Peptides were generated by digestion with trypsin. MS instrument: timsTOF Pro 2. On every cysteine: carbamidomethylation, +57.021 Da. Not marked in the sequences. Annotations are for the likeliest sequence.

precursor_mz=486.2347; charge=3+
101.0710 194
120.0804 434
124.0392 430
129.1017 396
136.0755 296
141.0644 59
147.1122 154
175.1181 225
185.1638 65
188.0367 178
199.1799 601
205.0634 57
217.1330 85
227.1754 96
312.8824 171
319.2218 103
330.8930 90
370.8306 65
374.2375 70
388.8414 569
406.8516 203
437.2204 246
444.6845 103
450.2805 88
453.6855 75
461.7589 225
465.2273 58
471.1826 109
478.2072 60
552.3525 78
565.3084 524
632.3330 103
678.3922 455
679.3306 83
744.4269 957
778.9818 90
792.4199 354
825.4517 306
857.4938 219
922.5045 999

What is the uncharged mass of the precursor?
With 1.00728 as the proton mass, (m/z − 1.00728) × 3 = 1455.682 Da.

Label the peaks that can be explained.
y1 +R at 175.1181; y3 +FK at 450.2805; y4 +D at 565.3084; y5 +I at 678.3922; y6 +F at 825.4517; y7 +P at 922.5045; y7++ at 461.7589; b2 +GM[+15.9949] at 205.0634; y3-NH3++ at 217.1330; b2-CH4SO at 141.0644; b5-CH4SO at 471.1826; Q immonium at 101.0710; F immonium at 120.0804

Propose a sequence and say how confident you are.
GM[+15.9949]DSQPFIDFKR (99%)

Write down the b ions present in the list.
b2.